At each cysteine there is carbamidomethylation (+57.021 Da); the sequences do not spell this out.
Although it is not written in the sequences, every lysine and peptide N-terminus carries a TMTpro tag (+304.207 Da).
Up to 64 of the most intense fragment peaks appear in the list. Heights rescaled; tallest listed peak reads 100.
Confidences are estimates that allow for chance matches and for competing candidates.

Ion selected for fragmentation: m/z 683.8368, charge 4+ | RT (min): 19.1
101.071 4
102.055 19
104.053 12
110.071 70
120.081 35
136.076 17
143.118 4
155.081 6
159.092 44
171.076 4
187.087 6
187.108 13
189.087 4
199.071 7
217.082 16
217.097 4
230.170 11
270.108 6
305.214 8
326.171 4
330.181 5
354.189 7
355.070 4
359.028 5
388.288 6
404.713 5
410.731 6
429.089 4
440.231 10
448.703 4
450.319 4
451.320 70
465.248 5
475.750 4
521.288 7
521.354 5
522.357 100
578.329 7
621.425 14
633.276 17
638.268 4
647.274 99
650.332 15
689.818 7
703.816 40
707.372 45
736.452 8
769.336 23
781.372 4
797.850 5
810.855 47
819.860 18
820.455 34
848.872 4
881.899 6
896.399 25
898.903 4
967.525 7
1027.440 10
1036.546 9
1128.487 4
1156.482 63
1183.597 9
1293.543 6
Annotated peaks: 451.320 [y1 +K] | 522.357 [y2 +A] | 621.425 [y3 +V] | 736.452 [y4 +D] | 521.288 [b2 +SE] | 650.332 [b3 +E] | 781.372 [b4 +M] | 896.399 [b5 +D] | 1027.440 [b6 +M] | 1156.482 [b7 +E] | 1293.543 [b8 +H] | 647.274 [b8 2+] | 703.816 [b9 2+ +I] | 769.336 [b10 2+ +M] | 819.860 [b11 2+ +T] | 638.268 [b8-H2O 2+] | 810.855 [b11-H2O 2+] | 1128.487 [a7] | 189.087 [internal TD-CO] | 199.071 [internal TD-H2O] | 217.082 [internal TD] | 102.055 [E immonium] | 104.053 [M immonium] | 110.071 [H immonium] | 159.092 [W immonium] | 305.214 [whole tag]
Shortlist:
1) SEEMDMEHIMTWATDVAK (prob. 0.99)
Mods: only the fixed ones
Molecular formula: C105[13C]14H188N24[15N]4O38S3
Theoretical neutral mass: 2731.3153 Da
Error: +1.0 ppm
Cleavages seen: 14 of 17
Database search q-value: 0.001
Protein: Mitogen-activated protein kinase kinase kinase 20 (Map3k20, Q9ESL4)
Species: Mus musculus
Stretches of unproven order: S1-E2, W12-T14

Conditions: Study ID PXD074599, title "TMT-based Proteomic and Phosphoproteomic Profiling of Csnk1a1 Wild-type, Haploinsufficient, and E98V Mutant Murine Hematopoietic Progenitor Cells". The material is from Mus musculus. The peptides come from proteins digested with trypsin. Measured on Orbitrap Exploris 480 (HCD).